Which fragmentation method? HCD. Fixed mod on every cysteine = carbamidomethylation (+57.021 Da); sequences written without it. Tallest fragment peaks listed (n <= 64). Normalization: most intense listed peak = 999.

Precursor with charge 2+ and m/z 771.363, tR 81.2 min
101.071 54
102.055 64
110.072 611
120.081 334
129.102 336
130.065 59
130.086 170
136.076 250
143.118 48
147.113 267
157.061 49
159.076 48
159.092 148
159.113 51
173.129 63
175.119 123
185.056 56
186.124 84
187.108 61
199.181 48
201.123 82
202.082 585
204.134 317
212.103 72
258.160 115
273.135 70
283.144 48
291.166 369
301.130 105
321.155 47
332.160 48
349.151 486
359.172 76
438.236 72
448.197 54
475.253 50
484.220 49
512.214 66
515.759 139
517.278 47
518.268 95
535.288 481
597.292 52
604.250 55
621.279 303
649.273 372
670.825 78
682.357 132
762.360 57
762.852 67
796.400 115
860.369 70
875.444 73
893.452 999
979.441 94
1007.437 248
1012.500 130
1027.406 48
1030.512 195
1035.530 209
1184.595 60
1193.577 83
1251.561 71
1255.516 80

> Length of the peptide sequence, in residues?
It contains 13 residues.

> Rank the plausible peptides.
SNFYHPNFPFSGK
Posterior probability: 99%
Could also be: none close

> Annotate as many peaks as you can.
110.072	imm(H)
120.081	imm(F)
129.102	y1-H2O
130.086	y1-NH3
136.076	imm(Y)
147.113	y1
185.056	b2-NH3
186.124	y2-H2O
187.108	y2-NH3
202.082	b2
204.134	y2
212.103	int PN
273.135	int YH-CO
291.166	y3
301.130	int YH
321.155	a3
332.160	int PFS
349.151	b3
359.172	int PNF
438.236	y4
448.197	int FYH
484.220	a4
512.214	b4
515.759	y9++
517.278	y5-H2O
535.288	y5
597.292	y10++
621.279	a5
649.273	b5
670.825	y11++
682.357	y6
762.360	precursor-H2O++
762.852	precursor-NH3++
796.400	y7
860.369	b7
875.444	y8-H2O
893.452	y8
979.441	a8
1007.437	b8
1012.500	y9-H2O
1030.512	y9
1193.577	y10
1251.561	b10